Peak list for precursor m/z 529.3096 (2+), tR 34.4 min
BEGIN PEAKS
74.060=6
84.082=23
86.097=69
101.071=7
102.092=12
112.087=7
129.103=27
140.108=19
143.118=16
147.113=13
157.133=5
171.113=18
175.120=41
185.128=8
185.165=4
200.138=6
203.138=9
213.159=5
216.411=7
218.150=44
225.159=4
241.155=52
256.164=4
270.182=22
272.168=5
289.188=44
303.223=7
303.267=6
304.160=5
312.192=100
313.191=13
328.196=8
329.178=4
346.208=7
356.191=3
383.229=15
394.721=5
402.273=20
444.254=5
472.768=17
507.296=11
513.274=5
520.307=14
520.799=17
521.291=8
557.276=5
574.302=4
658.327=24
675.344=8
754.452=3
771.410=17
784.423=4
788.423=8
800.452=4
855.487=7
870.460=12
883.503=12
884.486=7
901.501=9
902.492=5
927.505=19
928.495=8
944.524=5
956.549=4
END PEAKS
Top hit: IGVITNRER
How sure: near certain
Other candidates: none
Modified residues: none | Chemical formula: C44H80N16O14 | Precursor error: +0.6 ppm | Intensity explained: 39% | Backbone bonds with an ion: 7 of 8 | From protein: Small ribosomal subunit protein eS4, X isoform (RPS4X, P62701)
Identified fragments: 86.10: imm(L/I) | 175.12: y1 | 658.33: y5-NH3 | 270.18: b3 | 927.51: y8-NH3 | 171.11: b2 | 520.80: p-NH3^2 | 771.41: y6-NH3 | 472.77: y8^2 | 143.12: a2 | 520.31: p-H2O^2 | 883.50: b8 | 675.34: y5 | 788.42: y6 | 112.09: imm(R-NH3) | 74.06: imm(T) | 557.28: y4-NH3 | 394.72: y6^2 | 944.52: y8 | 304.16: y2 | 444.25: y7^2 | 329.18: y5-H2O^2 | 574.30: y4 | 754.45: b7

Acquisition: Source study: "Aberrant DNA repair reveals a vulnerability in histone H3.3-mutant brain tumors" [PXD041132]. The sample under study is from Homo sapiens. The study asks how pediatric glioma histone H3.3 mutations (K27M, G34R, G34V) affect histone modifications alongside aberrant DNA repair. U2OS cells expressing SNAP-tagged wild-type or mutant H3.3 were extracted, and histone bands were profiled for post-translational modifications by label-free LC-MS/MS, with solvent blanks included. Experimental condition: strain: U2OS; material: cells (histone gel bands from total extract). The protease here was trypsin. Instrument: Q Exactive HF, HCD.